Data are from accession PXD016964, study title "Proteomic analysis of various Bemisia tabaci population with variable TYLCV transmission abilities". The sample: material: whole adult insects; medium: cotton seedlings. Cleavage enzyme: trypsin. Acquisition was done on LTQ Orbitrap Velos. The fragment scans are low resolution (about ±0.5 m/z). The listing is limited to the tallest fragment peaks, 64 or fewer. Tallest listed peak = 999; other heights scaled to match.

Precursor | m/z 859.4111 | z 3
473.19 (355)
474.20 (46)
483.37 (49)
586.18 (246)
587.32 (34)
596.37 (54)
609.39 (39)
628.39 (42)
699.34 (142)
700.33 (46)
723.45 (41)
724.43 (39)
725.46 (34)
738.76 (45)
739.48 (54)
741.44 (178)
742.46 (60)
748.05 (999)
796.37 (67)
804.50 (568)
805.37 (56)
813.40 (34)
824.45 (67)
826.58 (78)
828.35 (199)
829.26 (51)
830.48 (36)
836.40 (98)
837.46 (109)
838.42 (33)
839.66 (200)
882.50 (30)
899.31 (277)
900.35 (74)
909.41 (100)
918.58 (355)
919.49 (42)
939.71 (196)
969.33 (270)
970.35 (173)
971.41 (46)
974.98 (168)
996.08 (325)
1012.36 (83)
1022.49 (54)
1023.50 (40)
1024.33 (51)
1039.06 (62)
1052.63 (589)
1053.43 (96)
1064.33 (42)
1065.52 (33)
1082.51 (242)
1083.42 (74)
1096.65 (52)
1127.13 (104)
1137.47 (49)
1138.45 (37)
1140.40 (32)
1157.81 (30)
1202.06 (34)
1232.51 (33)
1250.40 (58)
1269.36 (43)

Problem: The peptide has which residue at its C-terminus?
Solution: Arginine [R].

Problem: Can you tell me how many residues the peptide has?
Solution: The peptide is 22 residues long.

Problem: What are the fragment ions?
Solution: 473.19 y3 +C(+45.99)C(+45.99)R, 586.18 y4 +L, 828.35 y6 +EL, 899.31 y7 +A, 1012.36 y8 +L, 1140.40 y9 +Q, 748.05 y12^2 +PQE, 804.50 y13^2 +L, 918.58 y15^2 +LD, 974.98 y16^2 +L, 1039.06 y17^2 +Q, 1096.65 y18^2 +D, 628.39 b6, 741.44 b7 +L, 969.33 b9 +LD, 1082.51 b10 +L, 839.66 b15^2, 939.71 b17^2 +AE, 996.08 b18^2 +L, 1052.63 b19^2 +L, 1127.13 b20^2 +C(+45.99), 909.41 y15-18^2, 723.45 b7-18, 836.40 b8-18, 837.46 b8-17, 699.34 y5 or y11^2, 474.20 y3 isotope, 587.32 y4 isotope, 742.46 b7 isotope, 829.26 y6 isotope, 838.42 b8-17 isotope, 900.35 y7 isotope, 970.35 b9 isotope, 1083.42 b10 isotope

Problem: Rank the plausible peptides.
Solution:
#1 GVDLDQLLDLPQEQLAELLC(+45.99)C(+45.99)R [0.99]